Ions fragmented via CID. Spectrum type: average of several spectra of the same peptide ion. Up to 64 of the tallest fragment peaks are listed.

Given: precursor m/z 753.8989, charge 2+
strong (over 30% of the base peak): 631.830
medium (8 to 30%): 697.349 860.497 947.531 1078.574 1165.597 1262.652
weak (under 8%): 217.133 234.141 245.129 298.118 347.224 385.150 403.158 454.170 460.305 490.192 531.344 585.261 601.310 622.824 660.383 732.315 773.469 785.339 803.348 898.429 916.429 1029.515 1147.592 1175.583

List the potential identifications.
1. IMPSMSSLEALLSK (prob. 99%)

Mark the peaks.
234.141 -> y2 | 347.224 -> y3 | 460.305 -> y4 | 531.344 -> y5 | 660.383 -> y6 | 773.469 -> y7 | 860.497 -> y8 | 947.531 -> y9 | 1078.574 -> y10 | 1165.597 -> y11 | 1262.652 -> y12 | 631.830 -> y12++ | 697.349 -> y13++ | 245.129 -> b2 | 1147.592 -> y11-H2O | 622.824 -> y12-H2O++ | 217.133 -> a2 | 403.158 -> internal PSMS | 490.192 -> internal PSMSS

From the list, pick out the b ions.
b2.